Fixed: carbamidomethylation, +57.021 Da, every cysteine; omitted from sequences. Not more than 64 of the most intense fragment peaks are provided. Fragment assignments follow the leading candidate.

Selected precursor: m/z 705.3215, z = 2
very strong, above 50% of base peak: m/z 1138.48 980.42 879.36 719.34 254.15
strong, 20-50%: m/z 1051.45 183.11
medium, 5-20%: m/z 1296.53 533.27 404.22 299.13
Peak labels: 404.22 -> y4 | 533.27 -> y5 | 719.34 -> y7 | 879.36 -> y8 | 980.42 -> y9 | 1051.45 -> y10 | 1138.48 -> y11 | 183.11 -> b2-H2O | 254.15 -> b3-H2O
Best candidate: ISASATCGEEASAR - firm, 99%
PTMs: only the fixed ones; Elemental formula: C54H92N18O24S; Theoretical neutral mass: 1408.6253 Da; Share of listed intensity explained: 94%; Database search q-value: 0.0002; Order not fixed by the main ion series: I1-A3, G8-E9, A11-R14

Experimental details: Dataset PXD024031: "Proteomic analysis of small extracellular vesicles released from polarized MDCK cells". The sample originates from Canis lupus familiaris. Conditions of this sample: strain: MDCK; material: small extracellular vesicles (100,000 g pellet) from conditioned medium; medium: culture medium without fetal bovine serum. enzyme=trypsin. The mass spectrometer was Q Exactive.